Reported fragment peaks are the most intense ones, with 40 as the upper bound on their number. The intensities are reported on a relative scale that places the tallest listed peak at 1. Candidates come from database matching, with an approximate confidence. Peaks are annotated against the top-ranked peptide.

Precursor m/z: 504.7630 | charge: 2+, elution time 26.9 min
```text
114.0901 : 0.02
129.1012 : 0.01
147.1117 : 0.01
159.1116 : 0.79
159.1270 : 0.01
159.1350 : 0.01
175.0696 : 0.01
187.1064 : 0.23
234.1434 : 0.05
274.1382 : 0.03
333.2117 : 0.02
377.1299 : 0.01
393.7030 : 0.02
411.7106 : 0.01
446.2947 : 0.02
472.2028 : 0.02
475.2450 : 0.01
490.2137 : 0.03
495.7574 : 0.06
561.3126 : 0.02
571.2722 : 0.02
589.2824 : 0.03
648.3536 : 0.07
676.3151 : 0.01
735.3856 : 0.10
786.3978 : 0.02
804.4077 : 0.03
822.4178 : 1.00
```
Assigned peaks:
822.4178 → y8+
159.1116 → a2+
187.1064 → b2+
735.3856 → y7+
648.3536 → y6+
495.7574 → parent-H2O++
234.1434 → y2+
804.4077 → y8-H2O+
274.1382 → b3+
333.2117 → y3+
446.2947 → y4+
411.7106 → y8++
147.1117 → y1+
175.0696 → internal SS
129.1012 → y1-H2O+
377.1299 → internal SSSD
676.3151 → b7+
Match: SVSSSDLVSK
How sure: 0.99
Mods: none; Theoretical neutral mass: 1007.5135 Da; Error: -2.0 ppm; Intensity explained: 92%; Backbone bonds with an ion: 7 of 9; Cleavage: one end was not made by the enzyme; Order not shown by the fragments: S1-V2, S5-D6

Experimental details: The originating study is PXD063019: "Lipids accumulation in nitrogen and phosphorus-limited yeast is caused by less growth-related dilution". Species listed for the study: Yarrowia lipolytica and Rhodotorula toruloides. Experimental condition: strain: IFO0880; material: cells; method: label-free data-dependent acquisition, Orbitrap Fusion Lumos. Proteolysis: trypsin. Fragmentation was carried out by HCD.